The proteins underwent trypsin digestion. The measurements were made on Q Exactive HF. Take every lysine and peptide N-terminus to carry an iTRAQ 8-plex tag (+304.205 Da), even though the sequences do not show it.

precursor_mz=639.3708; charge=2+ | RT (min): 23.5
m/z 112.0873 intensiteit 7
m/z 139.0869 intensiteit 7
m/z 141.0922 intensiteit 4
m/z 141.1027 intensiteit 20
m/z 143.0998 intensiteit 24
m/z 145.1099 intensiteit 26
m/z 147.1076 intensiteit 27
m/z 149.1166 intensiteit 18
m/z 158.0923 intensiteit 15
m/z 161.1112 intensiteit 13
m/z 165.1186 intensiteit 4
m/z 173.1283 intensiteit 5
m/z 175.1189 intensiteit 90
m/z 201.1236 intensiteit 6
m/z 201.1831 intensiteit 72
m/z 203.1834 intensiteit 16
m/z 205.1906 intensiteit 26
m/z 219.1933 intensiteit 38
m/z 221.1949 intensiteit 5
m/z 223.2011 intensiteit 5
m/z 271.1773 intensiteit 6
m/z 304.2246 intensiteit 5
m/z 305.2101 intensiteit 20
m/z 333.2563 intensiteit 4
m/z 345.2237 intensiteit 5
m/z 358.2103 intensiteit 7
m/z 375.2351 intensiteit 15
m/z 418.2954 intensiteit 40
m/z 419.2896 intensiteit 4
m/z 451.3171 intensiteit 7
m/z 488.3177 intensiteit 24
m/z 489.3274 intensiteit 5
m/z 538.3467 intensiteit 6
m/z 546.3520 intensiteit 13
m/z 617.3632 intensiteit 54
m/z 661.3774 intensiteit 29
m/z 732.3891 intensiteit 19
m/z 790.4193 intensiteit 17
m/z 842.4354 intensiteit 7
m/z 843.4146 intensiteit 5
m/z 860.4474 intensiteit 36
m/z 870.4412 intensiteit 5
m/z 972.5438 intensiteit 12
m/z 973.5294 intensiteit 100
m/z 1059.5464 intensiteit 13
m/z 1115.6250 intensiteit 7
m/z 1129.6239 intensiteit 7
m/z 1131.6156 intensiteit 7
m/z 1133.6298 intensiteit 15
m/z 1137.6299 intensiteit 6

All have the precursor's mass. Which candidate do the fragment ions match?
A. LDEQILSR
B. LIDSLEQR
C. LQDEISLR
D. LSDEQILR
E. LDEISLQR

Option C, LQDEISLR.

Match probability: 0.99
Labelled peaks: imm R-NH3 = 112.0873; y1-NH3 = 158.0923; internal-IS-CO = 173.1283; y1 = 175.1189; internal-IS = 201.1236; y2-NH3 = 271.1773; whole tag = 305.2101; y3-NH3 = 358.2103; y3 = 375.2351; b1 = 418.2954; y4 = 488.3177; b2 = 546.3520; y5 = 617.3632; b3 = 661.3774; y6 = 732.3891; b4 = 790.4193; y7-H2O = 842.4354; y7-NH3 = 843.4146; y7 = 860.4474